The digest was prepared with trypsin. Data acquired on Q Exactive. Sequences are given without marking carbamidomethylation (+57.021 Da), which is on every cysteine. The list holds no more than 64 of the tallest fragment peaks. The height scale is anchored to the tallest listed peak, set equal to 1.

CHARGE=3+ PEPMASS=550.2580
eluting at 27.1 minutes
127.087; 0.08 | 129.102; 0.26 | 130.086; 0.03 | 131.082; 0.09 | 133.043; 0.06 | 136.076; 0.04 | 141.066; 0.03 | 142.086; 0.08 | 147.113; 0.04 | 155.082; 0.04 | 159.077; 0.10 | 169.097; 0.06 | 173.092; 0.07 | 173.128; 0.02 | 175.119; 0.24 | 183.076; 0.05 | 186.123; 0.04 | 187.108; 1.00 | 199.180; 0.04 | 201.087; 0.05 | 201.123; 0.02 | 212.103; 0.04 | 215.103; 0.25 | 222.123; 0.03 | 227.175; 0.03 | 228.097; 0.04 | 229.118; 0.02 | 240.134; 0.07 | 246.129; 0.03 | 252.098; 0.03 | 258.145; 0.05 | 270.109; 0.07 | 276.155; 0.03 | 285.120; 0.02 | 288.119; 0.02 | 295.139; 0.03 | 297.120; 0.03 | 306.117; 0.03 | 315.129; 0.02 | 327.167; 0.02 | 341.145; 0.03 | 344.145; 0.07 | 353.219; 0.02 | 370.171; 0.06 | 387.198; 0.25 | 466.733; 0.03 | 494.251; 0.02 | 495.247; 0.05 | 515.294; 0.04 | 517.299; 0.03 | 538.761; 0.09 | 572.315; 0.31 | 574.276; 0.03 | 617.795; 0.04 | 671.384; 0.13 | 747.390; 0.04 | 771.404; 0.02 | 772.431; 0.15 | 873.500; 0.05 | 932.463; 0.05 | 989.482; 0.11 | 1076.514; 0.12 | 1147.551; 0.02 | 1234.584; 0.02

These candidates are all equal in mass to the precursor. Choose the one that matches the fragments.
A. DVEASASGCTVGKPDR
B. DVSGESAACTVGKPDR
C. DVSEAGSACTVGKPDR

Candidate A. Matched b and y ion counts: 18 for A, 9 for B and 11 for C.

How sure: high
Fragment ions: int AS-28 (131.082) | imm. C(cam) (133.043) | int AS-18 (141.066) | int AS (159.077) | int EA-28 (173.092) | int TV-28 (173.128) | y1 (175.119) | int EA-18 (183.076) | int GK (186.123) | a2 (187.108) | int EA (201.087) | int TV (201.123) | b2 (215.103) | int VE (229.118) | int TVG-18 (240.134) | int TVG (258.145) | int EAS-18 (270.109) | int EAS (288.119) | b3 (344.145) | y3-17 (370.171) | y3 (387.198) | y8(2+) (466.733) | y9(2+) (495.247) | y4 (515.294) | y10(2+) (538.761) | y5 (572.315) | y11(2+) (574.276) | y12(2+) (617.795) | y6 (671.384) | y7 (772.431) | y8 (932.463) | y9 (989.482) | y10 (1076.514) | y11 (1147.551) | y12 (1234.584)